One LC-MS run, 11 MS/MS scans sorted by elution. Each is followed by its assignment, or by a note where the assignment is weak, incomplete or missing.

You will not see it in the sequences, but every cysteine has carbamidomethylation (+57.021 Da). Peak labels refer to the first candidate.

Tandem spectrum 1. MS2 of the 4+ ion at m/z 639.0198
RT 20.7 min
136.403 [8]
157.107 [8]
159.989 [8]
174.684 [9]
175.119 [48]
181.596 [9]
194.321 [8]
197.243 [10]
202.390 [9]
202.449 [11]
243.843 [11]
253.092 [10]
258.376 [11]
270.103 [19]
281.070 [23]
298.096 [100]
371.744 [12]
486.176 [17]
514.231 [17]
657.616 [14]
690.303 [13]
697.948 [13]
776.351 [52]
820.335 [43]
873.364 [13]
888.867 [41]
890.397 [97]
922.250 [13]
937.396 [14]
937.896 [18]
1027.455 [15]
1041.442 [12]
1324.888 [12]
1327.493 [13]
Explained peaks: y1 +R 175.119, y7 776.351, y8 +N 890.397, y9 +H 1027.455, y9²⁺ 514.231, y15²⁺ 820.335, y16²⁺ +H 888.867, y17²⁺ +P 937.396, y18³⁺ +P 657.616, b2 +CH 298.096, b4 +ST 486.176, y1-H2O 157.107, y8-NH3 873.364, a2 270.103, internal HD 253.092, y17²⁺+i 937.896
Top hit: CHSTPPPHDADSSHHNGTAEQDR
Conf.: 90%

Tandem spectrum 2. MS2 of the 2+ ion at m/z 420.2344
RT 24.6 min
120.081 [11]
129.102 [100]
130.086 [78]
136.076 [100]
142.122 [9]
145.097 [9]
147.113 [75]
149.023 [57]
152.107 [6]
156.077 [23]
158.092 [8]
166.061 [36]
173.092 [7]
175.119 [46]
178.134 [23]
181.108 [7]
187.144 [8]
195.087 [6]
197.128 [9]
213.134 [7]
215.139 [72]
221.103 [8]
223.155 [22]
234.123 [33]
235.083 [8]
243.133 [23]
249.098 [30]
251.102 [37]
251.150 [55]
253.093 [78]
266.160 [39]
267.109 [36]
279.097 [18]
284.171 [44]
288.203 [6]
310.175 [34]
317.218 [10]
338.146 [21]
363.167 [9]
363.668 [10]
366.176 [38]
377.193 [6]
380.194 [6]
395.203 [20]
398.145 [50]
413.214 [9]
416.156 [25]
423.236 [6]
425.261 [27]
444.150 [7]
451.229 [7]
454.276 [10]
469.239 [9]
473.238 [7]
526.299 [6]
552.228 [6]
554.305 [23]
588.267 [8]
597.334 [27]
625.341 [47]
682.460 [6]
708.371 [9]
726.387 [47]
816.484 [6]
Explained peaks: y1 +K 147.113, y2 +H 284.171, y3 +E 413.214, y4 +L 526.299, y5 +A 597.334, b2 +LE 243.133, y1-H2O 129.102, y1-NH3 130.086, y2-H2O 266.160, y3-H2O 395.203, y6-H2O 708.371, a2 215.139, internal LEH 380.194, internal ALEH 451.229
Top hit: LEALEHK
Conf.: 95%

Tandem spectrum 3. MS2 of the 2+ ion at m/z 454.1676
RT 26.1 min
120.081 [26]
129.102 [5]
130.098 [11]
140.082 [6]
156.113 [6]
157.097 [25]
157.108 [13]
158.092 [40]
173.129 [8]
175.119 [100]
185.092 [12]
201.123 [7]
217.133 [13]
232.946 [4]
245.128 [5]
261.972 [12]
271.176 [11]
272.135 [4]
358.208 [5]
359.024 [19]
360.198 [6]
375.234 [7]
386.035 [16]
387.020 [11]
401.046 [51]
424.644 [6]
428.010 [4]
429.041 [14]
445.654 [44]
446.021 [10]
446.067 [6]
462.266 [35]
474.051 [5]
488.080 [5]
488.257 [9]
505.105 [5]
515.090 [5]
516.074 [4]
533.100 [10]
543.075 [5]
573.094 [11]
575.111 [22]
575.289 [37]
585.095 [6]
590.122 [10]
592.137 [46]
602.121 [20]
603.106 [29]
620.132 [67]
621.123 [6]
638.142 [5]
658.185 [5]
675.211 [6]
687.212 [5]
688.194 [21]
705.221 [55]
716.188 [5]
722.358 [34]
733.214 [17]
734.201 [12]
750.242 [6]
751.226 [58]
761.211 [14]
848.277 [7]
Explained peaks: none
Top hit: unknown

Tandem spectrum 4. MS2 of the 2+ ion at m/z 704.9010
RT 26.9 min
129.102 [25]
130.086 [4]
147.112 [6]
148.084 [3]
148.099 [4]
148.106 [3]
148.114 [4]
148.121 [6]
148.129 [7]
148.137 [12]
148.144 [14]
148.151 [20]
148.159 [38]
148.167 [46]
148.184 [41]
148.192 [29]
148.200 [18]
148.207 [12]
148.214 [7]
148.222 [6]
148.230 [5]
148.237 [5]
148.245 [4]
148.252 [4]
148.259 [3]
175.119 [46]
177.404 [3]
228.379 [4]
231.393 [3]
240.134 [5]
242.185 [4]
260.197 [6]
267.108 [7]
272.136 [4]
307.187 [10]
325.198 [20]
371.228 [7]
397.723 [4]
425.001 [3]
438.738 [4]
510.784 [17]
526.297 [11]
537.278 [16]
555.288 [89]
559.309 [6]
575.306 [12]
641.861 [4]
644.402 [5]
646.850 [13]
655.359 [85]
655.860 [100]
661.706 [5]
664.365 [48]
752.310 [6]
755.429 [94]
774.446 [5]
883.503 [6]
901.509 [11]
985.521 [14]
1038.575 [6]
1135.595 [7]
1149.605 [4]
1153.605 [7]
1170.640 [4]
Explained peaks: none
Top hit: unknown

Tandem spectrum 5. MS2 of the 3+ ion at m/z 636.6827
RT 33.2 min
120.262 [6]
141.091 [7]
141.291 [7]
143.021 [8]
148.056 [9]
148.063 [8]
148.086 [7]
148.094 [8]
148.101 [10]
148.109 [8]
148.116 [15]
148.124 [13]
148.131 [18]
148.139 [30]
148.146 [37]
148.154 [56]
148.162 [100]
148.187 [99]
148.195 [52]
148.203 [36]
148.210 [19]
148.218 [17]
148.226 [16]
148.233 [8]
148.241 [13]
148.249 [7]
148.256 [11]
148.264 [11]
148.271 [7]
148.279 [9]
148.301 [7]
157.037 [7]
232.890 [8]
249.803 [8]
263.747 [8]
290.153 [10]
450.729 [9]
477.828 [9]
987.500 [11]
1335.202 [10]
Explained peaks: none
Top hit: unknown

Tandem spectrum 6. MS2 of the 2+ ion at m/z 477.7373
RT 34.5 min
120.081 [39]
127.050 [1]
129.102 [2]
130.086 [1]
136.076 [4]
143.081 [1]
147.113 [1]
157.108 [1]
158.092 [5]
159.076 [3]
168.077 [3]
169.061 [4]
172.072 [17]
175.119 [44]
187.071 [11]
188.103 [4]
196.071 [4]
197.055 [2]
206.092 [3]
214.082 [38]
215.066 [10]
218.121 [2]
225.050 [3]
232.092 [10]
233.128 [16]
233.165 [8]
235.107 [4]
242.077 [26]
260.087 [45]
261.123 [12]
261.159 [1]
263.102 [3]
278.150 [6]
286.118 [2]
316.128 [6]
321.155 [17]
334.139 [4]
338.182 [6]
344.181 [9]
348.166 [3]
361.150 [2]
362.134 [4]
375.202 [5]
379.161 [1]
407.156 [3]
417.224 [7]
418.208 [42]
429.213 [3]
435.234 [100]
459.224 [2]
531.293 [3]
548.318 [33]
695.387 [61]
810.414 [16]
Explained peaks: none
Top hit: no peptide assigned

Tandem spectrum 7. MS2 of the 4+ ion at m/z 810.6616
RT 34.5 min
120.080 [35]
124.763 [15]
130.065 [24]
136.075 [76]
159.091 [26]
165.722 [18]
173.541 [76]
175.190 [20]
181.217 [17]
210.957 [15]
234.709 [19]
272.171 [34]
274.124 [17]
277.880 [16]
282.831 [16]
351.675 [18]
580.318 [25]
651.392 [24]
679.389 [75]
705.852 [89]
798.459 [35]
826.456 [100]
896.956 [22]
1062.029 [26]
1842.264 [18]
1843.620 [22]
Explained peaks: none
Top hit: no confident match

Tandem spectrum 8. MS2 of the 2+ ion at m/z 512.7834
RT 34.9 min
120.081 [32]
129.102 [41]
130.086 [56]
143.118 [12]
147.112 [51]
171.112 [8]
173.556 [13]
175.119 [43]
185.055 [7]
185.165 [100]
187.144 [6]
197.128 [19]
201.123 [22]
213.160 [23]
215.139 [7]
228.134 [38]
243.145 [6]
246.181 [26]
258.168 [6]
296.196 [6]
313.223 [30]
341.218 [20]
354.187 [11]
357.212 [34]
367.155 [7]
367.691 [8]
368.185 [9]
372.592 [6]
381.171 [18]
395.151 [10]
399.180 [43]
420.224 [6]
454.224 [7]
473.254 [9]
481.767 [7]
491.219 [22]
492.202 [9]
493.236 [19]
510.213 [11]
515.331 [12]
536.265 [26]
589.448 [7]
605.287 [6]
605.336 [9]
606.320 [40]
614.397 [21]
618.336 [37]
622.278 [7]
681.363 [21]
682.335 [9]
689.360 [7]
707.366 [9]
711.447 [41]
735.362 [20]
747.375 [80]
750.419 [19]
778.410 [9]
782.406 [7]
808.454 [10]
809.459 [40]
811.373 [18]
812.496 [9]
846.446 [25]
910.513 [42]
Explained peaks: none
Top hit: no peptide assigned

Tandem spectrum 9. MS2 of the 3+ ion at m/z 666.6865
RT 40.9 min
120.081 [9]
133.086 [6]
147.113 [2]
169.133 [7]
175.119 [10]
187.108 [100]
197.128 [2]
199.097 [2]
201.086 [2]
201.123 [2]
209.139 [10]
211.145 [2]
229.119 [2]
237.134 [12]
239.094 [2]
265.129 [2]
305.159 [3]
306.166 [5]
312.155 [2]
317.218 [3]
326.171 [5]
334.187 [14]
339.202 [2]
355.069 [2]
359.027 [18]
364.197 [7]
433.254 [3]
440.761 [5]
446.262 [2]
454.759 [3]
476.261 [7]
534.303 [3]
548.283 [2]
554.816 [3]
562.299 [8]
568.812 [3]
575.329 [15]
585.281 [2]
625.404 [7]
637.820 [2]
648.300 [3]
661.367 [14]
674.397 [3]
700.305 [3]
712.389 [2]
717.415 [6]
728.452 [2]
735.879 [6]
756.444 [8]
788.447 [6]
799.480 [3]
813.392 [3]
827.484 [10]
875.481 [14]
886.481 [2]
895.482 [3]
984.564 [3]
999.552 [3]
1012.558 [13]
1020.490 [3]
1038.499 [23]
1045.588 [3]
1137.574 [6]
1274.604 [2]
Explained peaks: y2 +PA 187.108, b2 +ID 229.119, b3 +P 326.171, b5 +VH 562.299, b6 +V 661.367, b8 +PQ 886.481, b9 +I 999.552, b10²⁺ +H 568.812, y10-NH3²⁺ 548.283, a2 201.123, a5 534.303, internal DPV 312.155, internal PVH 334.187, internal PQI 339.202, internal PVHV 433.254, internal PQIH 476.261, internal PQIHV 575.329, imm. F 120.081
Top hit: IDPVHVPQIHVSNFDLPA
Conf.: 90%
Looks chimeric with: LRELLMAQGLSASALEGLK, 3+, precursor 667.38. Ions: y1 147.113, y3 317.218, y4 446.262, b5 625.404, y7 717.415, b6 756.444, y8 788.447, b7 827.484, y9 875.481, b9 1012.558, y11 1045.588

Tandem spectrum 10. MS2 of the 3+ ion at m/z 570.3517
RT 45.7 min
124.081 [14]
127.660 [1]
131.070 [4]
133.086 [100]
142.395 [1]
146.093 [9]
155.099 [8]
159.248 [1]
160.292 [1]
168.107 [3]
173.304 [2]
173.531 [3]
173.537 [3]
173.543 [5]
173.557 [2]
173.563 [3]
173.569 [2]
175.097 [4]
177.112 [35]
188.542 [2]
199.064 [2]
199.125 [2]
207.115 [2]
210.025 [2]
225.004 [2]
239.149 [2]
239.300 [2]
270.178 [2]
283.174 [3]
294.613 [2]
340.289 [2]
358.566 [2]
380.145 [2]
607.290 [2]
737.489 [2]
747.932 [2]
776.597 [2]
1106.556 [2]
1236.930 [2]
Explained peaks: none
Top hit: none found

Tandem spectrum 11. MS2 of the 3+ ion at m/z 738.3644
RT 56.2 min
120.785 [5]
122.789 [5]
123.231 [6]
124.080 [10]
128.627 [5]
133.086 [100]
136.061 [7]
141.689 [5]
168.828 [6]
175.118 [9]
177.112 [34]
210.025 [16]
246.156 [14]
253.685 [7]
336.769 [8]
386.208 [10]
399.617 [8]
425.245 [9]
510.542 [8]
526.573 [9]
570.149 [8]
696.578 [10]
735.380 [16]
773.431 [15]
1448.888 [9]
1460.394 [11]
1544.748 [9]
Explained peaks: none
Top hit: no peptide assigned

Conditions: Proteolysis: trypsin. Spectrometer: Orbitrap Fusion.